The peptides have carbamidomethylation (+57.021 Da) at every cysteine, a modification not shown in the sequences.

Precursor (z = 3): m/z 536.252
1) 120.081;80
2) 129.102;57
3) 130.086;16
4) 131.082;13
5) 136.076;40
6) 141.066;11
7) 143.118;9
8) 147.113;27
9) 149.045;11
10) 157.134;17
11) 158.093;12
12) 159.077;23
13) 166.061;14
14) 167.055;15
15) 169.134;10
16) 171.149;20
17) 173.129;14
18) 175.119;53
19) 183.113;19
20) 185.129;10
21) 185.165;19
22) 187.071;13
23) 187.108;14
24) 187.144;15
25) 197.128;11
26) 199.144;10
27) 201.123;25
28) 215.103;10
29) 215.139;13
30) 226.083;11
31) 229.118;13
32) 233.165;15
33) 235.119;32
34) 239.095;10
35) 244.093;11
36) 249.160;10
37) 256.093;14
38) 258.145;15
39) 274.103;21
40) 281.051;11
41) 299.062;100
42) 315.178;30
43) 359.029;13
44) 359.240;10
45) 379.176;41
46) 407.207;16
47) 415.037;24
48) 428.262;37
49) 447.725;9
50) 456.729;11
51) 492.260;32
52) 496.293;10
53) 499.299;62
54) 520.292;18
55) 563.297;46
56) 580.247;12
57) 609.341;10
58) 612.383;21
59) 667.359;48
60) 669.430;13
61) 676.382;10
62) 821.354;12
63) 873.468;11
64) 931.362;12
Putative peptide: ASDVDAENELALGM[Oxidation]R, 99%
Cleavages seen: 7 of 14
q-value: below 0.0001
Species: Aliivibrio salmonicida
Measured neutral mass: 1605.734 Da
Annotation:
1) 120.081;80 = unassigned
2) 129.102;57 = unassigned
3) 130.086;16 = unassigned
4) 131.082;13 = a2
5) 136.076;40 = unassigned
6) 141.066;11 = b2-H2O
7) 143.118;9 = unassigned
8) 147.113;27 = unassigned
9) 149.045;11 = unassigned
10) 157.134;17 = unassigned
11) 158.093;12 = y1-NH3
12) 159.077;23 = b2
13) 166.061;14 = unassigned
14) 167.055;15 = unassigned
15) 169.134;10 = unassigned
16) 171.149;20 = unassigned
17) 173.129;14 = unassigned
18) 175.119;53 = y1
19) 183.113;19 = unassigned
20) 185.129;10 = unassigned
21) 185.165;19 = unassigned
22) 187.071;13 = unassigned
23) 187.108;14 = unassigned
24) 187.144;15 = unassigned
25) 197.128;11 = unassigned
26) 199.144;10 = unassigned
27) 201.123;25 = unassigned
28) 215.103;10 = unassigned
29) 215.139;13 = unassigned
30) 226.083;11 = unassigned
31) 229.118;13 = unassigned
32) 233.165;15 = unassigned
33) 235.119;32 = unassigned
34) 239.095;10 = unassigned
35) 244.093;11 = unassigned
36) 249.160;10 = unassigned
37) 256.093;14 = b3-H2O
38) 258.145;15 = unassigned
39) 274.103;21 = b3
40) 281.051;11 = unassigned
41) 299.062;100 = unassigned
42) 315.178;30 = y3-CH4SO
43) 359.029;13 = unassigned
44) 359.240;10 = unassigned
45) 379.176;41 = y3
46) 407.207;16 = unassigned
47) 415.037;24 = unassigned
48) 428.262;37 = y4-CH4SO
49) 447.725;9 = unassigned
50) 456.729;11 = unassigned
51) 492.260;32 = y4
52) 496.293;10 = unassigned
53) 499.299;62 = y5-CH4SO
54) 520.292;18 = unassigned
55) 563.297;46 = y5
56) 580.247;12 = unassigned
57) 609.341;10 = unassigned
58) 612.383;21 = y6-CH4SO
59) 667.359;48 = unassigned
60) 669.430;13 = unassigned
61) 676.382;10 = y6
62) 821.354;12 = unassigned
63) 873.468;11 = unassigned
64) 931.362;12 = b9

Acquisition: The biological source of the sample is Aliivibrio salmonicida LFI1238. The sample: strain: LFI1238; medium: minimal medium with 1% beta-chitin as sole carbon source; time: mid-exponential phase. The protein sample was treated with trypsin for digestion. The measurements used Q Exactive as the mass spectrometer and HCD for fragmentation.